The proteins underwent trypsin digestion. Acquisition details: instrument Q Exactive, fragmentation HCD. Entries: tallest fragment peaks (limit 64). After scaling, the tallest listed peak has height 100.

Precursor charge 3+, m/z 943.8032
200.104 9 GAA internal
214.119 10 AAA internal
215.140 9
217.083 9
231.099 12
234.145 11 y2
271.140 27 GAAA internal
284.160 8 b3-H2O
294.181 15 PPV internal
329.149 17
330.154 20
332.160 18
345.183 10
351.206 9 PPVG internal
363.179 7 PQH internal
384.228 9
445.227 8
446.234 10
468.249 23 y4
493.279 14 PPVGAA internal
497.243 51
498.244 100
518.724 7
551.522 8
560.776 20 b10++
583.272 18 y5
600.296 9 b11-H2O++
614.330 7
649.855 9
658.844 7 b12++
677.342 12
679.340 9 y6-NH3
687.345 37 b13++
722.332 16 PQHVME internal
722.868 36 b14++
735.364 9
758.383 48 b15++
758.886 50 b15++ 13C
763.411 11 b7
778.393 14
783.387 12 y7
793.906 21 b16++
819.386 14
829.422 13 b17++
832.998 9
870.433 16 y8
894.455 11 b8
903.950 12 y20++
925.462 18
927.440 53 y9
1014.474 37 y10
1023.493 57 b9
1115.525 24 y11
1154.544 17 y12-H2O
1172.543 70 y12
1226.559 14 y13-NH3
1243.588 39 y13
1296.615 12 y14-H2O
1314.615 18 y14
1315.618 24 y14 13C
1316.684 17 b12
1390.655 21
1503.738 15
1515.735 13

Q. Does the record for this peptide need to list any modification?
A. Modifications to report: none.

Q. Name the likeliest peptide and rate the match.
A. TSLPQHVMEPPVGAAAAGTSGSSLDSFSK - high, 99%

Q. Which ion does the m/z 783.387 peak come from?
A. The identity of the m/z 783.387 peak is y7: the last 7 residues (SLDSFSK), charge 1+.

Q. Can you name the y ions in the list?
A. y2, y4, y5, y7, y8, y9, y10, y11, y12, y13, y14 and y20.